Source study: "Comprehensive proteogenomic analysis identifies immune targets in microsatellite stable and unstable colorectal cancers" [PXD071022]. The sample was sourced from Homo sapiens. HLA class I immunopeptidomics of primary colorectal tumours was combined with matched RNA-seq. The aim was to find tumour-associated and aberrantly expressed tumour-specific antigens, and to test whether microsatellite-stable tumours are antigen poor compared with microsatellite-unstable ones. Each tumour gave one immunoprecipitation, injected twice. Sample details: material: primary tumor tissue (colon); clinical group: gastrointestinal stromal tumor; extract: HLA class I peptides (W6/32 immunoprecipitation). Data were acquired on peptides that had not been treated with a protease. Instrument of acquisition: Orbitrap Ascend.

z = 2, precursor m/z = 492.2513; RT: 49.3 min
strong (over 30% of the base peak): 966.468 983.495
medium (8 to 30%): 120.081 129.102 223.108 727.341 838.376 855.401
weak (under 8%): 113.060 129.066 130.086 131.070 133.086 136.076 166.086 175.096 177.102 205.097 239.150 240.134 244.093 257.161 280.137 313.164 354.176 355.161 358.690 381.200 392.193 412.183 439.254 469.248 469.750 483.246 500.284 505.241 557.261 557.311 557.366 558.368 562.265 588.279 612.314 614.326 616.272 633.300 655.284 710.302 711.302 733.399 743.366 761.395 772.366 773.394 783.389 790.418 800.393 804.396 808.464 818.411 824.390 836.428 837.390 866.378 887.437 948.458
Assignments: {"precursor": 983.495, "y8": 855.401, "y7": 727.341, "y8-NH3": 838.376, "imm(F)": 120.081, "y2": 223.108, "b7": 761.395, "y1": 166.086, "y8-H2O": 837.390, "b8": 818.411, "a8": 790.418, "y6": 612.314, "a7": 733.399, "b2-NH3": 240.134, "b2-H2O": 239.150, "precursor-H2O++": 483.246, "b6": 614.326, "b7++": 381.200, "y2-H2O": 205.097, "b2": 257.161, "b3-H2O": 354.176, "b4": 500.284, "b3-NH3": 355.161}
Sequences that fit:
#1 KQDKGGFGF, probability 99%
Chemical formula: C45H66N12O13
Calculated monoisotopic mass: 982.4872 Da
Precursor error: +0.8 ppm
Matched intensity: 61%
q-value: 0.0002
Protein's organism: Homo sapiens
Precursor neutral mass: 982.488 Da
Residues the ladder does not order: none